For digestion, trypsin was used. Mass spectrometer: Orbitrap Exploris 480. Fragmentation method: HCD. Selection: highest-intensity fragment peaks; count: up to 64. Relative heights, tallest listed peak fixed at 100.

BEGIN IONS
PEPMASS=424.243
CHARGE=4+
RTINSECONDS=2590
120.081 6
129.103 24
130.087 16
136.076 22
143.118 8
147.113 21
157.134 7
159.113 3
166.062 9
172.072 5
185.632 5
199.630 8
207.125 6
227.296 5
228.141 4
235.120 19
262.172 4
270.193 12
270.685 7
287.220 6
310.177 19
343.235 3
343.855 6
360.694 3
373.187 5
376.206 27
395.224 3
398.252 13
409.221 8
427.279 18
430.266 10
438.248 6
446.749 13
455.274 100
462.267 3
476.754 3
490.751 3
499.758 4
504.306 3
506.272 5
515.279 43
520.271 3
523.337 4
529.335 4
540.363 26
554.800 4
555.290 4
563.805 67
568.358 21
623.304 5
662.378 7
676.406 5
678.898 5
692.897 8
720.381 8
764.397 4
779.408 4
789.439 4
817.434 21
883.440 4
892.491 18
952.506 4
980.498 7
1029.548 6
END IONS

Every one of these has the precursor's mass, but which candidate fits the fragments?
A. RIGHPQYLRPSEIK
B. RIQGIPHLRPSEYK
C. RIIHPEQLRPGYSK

B
Looking at matched b and y ions, we get 2 for A, 19 for B and 2 for C.

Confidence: 99%
Assigned peaks: 129.103: y1-H2O | 130.087: y1-NH3 | 136.076: Y immonium | 147.113: y1 | 199.630: b3²⁺ | 207.125: int(PH-CO) | 228.141: b4²⁺ | 235.120: int(PH) | 270.193: b2 | 310.177: y2 | 343.855: y8³⁺ | 376.206: y9³⁺ | 398.252: b3 | 427.279: a4 | 438.248: b4-NH3 | 446.749: y7²⁺ | 455.274: b4 | 462.267: b12³⁺ | 504.306: int(PHLR) | 506.272: y8-H2O²⁺ | 515.279: y8²⁺ | 540.363: a5 | 554.800: y9-H2O²⁺ | 555.290: y9-NH3²⁺ | 563.805: y9²⁺ | 568.358: b5 | 623.304: y5 | 692.897: b12²⁺ | 779.408: y6 | 892.491: y7 | 1029.548: y8